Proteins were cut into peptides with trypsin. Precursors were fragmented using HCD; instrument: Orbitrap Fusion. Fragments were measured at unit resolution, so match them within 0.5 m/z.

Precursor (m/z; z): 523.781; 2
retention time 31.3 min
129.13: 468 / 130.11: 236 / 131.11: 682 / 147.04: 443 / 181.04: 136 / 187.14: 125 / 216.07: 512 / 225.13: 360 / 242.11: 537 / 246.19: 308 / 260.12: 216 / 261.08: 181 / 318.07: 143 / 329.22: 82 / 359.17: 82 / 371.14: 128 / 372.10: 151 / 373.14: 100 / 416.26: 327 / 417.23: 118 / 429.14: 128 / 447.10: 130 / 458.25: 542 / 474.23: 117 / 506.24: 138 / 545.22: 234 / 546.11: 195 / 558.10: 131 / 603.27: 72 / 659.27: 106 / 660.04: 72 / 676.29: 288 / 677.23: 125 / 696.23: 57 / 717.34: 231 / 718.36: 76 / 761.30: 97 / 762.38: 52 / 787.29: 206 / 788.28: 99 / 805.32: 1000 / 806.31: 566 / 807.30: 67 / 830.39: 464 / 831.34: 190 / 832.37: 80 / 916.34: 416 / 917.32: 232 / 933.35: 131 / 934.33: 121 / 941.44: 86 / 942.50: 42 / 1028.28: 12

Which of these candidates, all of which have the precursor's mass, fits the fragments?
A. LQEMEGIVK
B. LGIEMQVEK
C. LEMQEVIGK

A, sequence LQEMEGIVK.

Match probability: 99%
Fragment matches:
y1-H2O+ 129.13
y1+ 147.04
b2-NH3+ 225.13
b2+ 242.11
y2+ 246.19
y3+ 359.17
b3+ 371.14
y4+ 416.26
y4+ M+1 417.23
y5+ 545.22
a5+ 603.27
y6-NH3+ 659.27
y6+ 676.29
y6+ M+1 677.23
y7-H2O+ 787.29
y7+ 805.32
y7+ M+1 806.31
y8-NH3+ 916.34
y8-NH3+ M+1 917.32
y8+ 933.35